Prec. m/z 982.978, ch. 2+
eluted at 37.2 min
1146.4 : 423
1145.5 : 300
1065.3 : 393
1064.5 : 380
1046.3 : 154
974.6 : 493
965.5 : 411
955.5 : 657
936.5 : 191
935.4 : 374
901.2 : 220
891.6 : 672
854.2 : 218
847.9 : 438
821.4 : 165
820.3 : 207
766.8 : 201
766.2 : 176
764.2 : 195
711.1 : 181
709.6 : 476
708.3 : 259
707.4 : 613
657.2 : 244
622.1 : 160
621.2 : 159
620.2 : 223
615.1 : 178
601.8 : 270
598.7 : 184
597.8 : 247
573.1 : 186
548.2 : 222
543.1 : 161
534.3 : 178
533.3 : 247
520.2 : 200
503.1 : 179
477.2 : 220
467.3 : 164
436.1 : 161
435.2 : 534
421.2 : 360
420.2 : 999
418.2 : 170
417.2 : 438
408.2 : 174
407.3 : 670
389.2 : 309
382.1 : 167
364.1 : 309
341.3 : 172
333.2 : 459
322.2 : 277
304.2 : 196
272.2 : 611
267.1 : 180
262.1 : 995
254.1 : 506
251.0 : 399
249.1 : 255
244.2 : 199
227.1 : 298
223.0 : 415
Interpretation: LASYLSEHEDLSSLSADK
Match confidence: 99%
Runners-up: none found
Backbone bonds with an ion: 13 of 17 | Protein's organism: Bacillus subtilis | Precursor neutral mass: 1963.941 Da | Order taken from the database: L1-S3, S6-E7, D17-K18
Fragment ions: 262.1: y2 | 333.2: y3 | 420.2: y4 | 533.3: y5 | 620.2: y6 | 707.4: y7 | 820.3: y8 | 935.4: y9 | 1064.5: y10 | 709.6: y13^2+ | 272.2: b3 | 435.2: b4 | 548.2: b5 | 764.2: b7 | 1145.5: b10 | 254.1: b3-18 | 417.2: b4-18 | 244.2: a3 | 418.2: b4-18 isotope | 421.2: y4 isotope | 436.1: b4 isotope | 708.3: y7 isotope | 936.5: y9 isotope

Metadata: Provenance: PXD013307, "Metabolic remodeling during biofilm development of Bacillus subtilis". Material from Bacillus subtilis subsp. subtilis NCIB 3610 = ATCC 6051 = DSM 10 was analysed. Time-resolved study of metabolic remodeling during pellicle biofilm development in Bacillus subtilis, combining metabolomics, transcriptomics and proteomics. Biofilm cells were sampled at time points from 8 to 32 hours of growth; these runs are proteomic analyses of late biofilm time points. Sample conditions: strain: NCIB 3610; material: pellicle biofilm cells; time: 32 h. Digestion enzyme: trypsin. Precursor fragmentation: HCD. Low-resolution MS/MS; allow 0.5 m/z on fragment masses.